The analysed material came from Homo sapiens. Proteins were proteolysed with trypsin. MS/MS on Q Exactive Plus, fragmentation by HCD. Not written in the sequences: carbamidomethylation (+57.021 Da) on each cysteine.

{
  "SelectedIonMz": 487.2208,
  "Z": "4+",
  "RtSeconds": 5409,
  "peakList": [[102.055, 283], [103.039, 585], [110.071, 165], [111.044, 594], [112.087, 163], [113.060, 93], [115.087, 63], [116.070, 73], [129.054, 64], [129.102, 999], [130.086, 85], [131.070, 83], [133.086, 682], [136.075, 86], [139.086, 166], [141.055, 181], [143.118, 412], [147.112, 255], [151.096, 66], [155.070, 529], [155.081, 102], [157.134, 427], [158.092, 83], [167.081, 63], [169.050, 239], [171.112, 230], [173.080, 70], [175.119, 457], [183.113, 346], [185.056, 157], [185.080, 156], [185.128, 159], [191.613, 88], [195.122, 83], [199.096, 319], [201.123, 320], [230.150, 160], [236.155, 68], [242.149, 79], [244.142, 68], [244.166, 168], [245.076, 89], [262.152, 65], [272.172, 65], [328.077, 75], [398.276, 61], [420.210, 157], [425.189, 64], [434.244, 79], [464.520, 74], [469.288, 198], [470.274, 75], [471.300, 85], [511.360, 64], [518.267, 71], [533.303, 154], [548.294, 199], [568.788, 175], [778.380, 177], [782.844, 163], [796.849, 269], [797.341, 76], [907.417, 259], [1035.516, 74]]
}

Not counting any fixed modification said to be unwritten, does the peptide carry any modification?
Yes. To report: phosphorylation on S4.

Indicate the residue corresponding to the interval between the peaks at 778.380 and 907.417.
The gap amounts to 129.037; the matching residue is glutamate (E) at residue mass 129.043.

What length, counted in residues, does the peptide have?
16 residues long.

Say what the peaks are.
147.112 is y1 | 434.244 is y3 | 548.294 is y4 | 778.380 is y6 | 907.417 is y7 | 1035.516 is y8 | 518.267 is y8(2+) | 568.788 is y9(2+) | 171.112 is b2 | 129.102 is y1-H2O | 130.086 is y1-NH3 | 782.844 is y13-H3PO4(2+) | 143.118 is a2 | 102.055 is immonium E | 112.087 is immonium R-NH3

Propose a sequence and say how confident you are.
VALS(ph)DDETKETENMRK (98%)